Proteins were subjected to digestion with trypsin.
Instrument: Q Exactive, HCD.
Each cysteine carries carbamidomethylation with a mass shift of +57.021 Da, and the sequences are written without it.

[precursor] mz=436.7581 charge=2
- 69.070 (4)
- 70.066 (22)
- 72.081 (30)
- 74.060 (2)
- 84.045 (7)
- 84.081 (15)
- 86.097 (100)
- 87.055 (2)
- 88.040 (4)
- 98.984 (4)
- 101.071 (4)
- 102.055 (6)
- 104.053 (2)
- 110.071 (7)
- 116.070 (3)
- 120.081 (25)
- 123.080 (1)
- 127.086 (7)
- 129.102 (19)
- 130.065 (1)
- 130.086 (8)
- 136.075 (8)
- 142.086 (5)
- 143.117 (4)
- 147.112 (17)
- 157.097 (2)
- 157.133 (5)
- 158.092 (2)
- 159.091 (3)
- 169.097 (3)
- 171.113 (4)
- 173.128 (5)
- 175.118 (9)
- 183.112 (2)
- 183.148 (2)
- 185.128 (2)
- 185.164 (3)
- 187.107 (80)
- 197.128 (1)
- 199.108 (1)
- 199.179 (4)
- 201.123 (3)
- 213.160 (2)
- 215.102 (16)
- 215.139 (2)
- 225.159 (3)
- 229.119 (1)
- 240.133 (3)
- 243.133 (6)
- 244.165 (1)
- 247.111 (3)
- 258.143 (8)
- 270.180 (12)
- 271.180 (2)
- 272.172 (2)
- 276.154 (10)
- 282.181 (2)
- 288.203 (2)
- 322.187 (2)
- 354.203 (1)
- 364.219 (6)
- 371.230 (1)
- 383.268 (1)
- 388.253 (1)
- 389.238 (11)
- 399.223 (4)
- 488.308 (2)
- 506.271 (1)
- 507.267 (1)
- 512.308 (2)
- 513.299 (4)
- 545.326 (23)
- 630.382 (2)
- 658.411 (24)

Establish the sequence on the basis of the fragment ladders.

Precursor m/z 436.7581 at 2+ works out to 871.502 Da neutral mass.

The y-ion series, read from the C-terminus, with a start of 19.018 (water plus a proton):
y1 147.112: +128.094 = K
y2 276.154: +129.042 = E
y3 389.238: +113.084 = L/I
y4 488.308: +99.070 = V
y5 545.326: +57.018 = G
y6 658.411: +113.085 = L/I
The last y ion falls 214.10 short of MH+, which corresponds to possibly D + V (order not shown)

Result: [gap 214.10]LGVLEK, incomplete where a mass is shown. L = Leu or Ile.

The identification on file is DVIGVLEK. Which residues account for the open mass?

214.10 = DV (calculated 214.095)
Whole peptide: calculated 871.501 Da, measured 871.502.

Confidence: 0.99
Ions assigned: immonium V (72.081) | immonium E-H2O (84.045) | immonium K-NH3 (84.081) | immonium L/I (86.097) | a_1 (88.040) | immonium E (102.055) | y_1-H2O (129.102) | y_1-NH3 (130.086) | int(IG-CO) (143.117) | y_1 (147.112) | int(GV) (157.097) | int(IG) (171.113) | int(VI-CO) (185.164) | a_2 (187.107) | int(VI) (213.160) | b_2 (215.102) | int(LE-CO) (215.139) | int(LE) (243.133) | y_2-H2O (258.143) | int(VIG) (270.180) | y_2 (276.154) | y_3-H2O (371.230) | y_3 (389.238) | int(GVLE) (399.223) | y_4 (488.308) | y_5 (545.326) | y_6 (658.411)